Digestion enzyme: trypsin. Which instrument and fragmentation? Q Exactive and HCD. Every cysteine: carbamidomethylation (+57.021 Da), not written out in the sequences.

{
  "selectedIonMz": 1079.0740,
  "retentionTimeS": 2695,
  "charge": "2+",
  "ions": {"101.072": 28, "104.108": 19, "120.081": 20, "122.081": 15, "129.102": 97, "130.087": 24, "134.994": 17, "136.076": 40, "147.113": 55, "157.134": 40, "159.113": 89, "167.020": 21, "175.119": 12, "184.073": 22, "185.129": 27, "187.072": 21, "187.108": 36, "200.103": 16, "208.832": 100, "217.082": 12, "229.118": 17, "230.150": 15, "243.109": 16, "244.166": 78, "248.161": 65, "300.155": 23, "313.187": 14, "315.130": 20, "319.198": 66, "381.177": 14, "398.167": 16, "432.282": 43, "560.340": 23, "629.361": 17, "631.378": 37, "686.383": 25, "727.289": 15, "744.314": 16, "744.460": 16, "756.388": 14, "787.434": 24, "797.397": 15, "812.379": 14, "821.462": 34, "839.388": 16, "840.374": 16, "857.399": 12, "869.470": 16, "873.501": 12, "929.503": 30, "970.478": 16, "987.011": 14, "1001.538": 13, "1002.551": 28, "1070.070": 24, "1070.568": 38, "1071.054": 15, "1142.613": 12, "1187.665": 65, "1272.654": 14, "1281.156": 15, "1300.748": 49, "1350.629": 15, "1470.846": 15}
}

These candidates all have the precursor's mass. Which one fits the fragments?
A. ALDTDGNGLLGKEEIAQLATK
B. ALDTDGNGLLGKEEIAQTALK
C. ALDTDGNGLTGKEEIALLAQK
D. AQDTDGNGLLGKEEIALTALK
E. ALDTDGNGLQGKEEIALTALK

A, peptide ALDTDGNGLLGKEEIAQLATK.

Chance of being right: 99%
Explained peaks:
immonium Q	101.072
y1-H2O	129.102
y1-NH3	130.087
y1	147.113
a2	157.134
b2	185.129
AQ internal	200.103
DT internal	217.082
LD internal	229.118
y2-H2O	230.150
y2	248.161
b3	300.155
IAQ internal	313.187
y3	319.198
y4	432.282
y5	560.340
y6	631.378
b8-NH3	727.289
b8	744.314
y7	744.460
y16++	821.462
b9-H2O	839.388
b9-NH3	840.374
b9	857.399
y8	873.501
y18++	929.503
b10	970.478
y19++	987.011
y9	1002.551
precursor-H2O++	1070.070
precursor-NH3++	1070.568
y11	1187.665
y12	1300.748
y14	1470.846
Probable second peptide in the scan: SVGDGEQVEFDVVQGDKGLEAANVTGPGGTAVK, charge 3, m/z 1077.53; its peaks: b2 187.108, y7 629.361, y8 686.383, y9 787.434, y13 1142.613